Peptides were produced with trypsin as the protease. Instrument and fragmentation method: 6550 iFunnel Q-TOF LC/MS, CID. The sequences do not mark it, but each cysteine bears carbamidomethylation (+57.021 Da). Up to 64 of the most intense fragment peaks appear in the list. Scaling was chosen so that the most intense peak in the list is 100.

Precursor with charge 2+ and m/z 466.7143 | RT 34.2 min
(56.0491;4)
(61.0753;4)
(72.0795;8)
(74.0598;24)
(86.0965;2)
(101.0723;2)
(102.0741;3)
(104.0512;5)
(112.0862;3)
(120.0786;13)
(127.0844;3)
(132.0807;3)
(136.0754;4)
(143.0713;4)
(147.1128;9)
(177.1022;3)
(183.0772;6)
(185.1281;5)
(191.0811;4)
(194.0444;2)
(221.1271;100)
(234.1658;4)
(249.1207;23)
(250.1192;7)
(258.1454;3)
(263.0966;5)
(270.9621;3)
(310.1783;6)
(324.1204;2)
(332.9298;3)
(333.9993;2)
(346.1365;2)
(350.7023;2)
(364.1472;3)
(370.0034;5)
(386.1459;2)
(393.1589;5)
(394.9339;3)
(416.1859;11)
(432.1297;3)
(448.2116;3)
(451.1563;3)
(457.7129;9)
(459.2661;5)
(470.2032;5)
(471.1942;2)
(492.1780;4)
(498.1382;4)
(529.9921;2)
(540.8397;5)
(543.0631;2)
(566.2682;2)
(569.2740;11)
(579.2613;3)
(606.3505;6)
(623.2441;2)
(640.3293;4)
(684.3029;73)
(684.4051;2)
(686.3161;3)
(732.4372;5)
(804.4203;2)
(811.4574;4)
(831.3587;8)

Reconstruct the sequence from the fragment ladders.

The precursor is at m/z 466.7143, its charge is 2+, and its neutral mass is 931.414 Da.

y fragments, read from the C-terminus, starting with one water and one proton (19.018):
y1 147.1128: +128.0950 = K
y2 310.1783: +163.0655 = Y
y3 470.2032: +160.0249 = C(+57.02)
y4 569.2740: +99.0708 = V
y5 684.3029: +115.0289 = D
y6 831.3587: +147.0558 = F
Step from the final y ion to the whole peptide (MH+): 101.06 = T

Reading from the N-terminal end, the b series starts at a proton (1.007):
b2 249.1207: +248.1134 = a gap that may be F + T (this step gives no order)
b3 364.1472: +115.0265 = D
b5 623.2441: +259.0969 = a gap that may be C(+57.02) + V, or M + Q (this step gives no order)
From the final b ion to the whole peptide (MH+ minus water): 291.17 = a gap that may be K + Y (this step gives no order)

Result: TFDVCYK, 931.411 Da (calculated).

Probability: 99%
Annotated peaks: a2+ 221.13, y5+ 684.30, a1+ 74.06, b2+ 249.12, imm F 120.08, y6++ 416.19, y4+ 569.27, y1+ 147.11, precursor-H2O++ 457.71, imm V 72.08, y6+ 831.36, y2+ 310.18, y3+ 470.20, imm Y 136.08, b3+ 364.15, b3-H2O+ 346.14, b5+ 623.24